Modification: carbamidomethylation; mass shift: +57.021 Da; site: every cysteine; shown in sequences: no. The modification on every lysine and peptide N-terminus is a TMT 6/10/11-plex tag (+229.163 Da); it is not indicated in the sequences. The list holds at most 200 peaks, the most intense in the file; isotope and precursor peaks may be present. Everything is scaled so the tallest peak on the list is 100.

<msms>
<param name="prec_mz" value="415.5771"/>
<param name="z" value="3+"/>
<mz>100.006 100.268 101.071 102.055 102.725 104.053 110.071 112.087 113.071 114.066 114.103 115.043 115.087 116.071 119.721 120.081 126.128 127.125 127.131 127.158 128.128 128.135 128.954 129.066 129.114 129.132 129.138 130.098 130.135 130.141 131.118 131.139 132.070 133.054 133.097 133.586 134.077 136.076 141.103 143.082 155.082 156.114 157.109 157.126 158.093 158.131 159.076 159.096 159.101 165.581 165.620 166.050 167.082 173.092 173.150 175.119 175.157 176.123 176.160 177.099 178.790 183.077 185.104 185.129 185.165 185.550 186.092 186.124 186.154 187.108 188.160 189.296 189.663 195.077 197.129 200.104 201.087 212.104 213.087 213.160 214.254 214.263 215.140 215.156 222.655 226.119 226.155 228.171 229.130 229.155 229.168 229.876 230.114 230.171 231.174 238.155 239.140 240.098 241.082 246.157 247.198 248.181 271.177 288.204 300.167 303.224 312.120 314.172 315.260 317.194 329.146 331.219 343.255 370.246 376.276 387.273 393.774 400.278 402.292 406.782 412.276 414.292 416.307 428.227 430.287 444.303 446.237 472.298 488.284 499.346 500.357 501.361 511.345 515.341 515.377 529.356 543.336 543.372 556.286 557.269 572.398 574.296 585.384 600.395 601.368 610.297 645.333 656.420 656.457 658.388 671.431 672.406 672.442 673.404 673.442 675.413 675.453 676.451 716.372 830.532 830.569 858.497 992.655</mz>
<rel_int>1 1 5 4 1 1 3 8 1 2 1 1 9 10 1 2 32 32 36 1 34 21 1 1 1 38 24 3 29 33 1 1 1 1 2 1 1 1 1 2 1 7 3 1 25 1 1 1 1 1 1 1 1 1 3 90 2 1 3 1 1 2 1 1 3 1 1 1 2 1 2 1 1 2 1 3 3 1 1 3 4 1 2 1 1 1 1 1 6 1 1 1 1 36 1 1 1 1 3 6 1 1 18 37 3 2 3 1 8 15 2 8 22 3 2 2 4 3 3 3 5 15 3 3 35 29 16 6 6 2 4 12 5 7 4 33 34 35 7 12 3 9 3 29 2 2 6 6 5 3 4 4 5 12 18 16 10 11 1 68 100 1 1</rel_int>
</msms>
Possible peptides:
#1 LSVAAQEAAR (0.99)
Mods: only the fixed ones; Elemental formula: C50[13C]4H94N15[15N]O17; Theoretical neutral mass: 1243.7087 Da; Bond coverage: 9 of 9; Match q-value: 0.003; Precursor neutral mass: 1243.709 Da
Peak annotations: y1 = 175.119 | y2 = 246.157 | y3 = 317.194 | y3++ = 159.101 | y4 = 446.237 | y5 = 574.296 | y6 = 645.333 | y7 = 716.372 | b1 = 343.255 | b2 = 430.287 | b3 = 529.356 | b4 = 600.395 | b5 = 671.431 | y1-H2O = 157.109 | y1-NH3 = 158.093 | y2-NH3 = 229.130 | y3-NH3 = 300.167 | y4-H2O = 428.227 | y5-H2O = 556.286 | y5-NH3 = 557.269 | b2-H2O = 412.276 | b3-H2O = 511.345 | a1 = 315.260 | a2 = 402.292 | a3 = 501.361 | a4 = 572.398 | int(AQE) = 329.146 | immonium Q = 101.071 | immonium E = 102.055 | immonium R-NH3 = 112.087 | immonium R = 129.114 | whole tag = 230.171 | reporter ion = 126.128 | reporter ion = 127.125 | reporter ion = 127.131 | reporter ion = 128.128 | reporter ion = 128.135 | reporter ion = 129.132 | reporter ion = 129.138 | reporter ion = 130.135 | reporter ion = 130.141 | reporter ion = 131.139 | y1-NH3 M+1 = 159.096 | y1 M+1 = 176.123 | whole tag M+1 = 231.174

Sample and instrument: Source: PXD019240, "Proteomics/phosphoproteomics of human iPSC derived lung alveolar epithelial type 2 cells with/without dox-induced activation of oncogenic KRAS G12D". Sampled organism(s): Homo sapiens. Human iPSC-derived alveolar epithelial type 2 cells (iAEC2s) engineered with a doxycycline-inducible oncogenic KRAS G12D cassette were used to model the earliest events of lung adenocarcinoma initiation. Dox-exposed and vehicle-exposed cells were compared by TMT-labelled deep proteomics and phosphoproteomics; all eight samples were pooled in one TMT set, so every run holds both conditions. Enzyme: trypsin. Acquired on Q Exactive HF-X. Note that fragments of known charge are reported as if singly charged.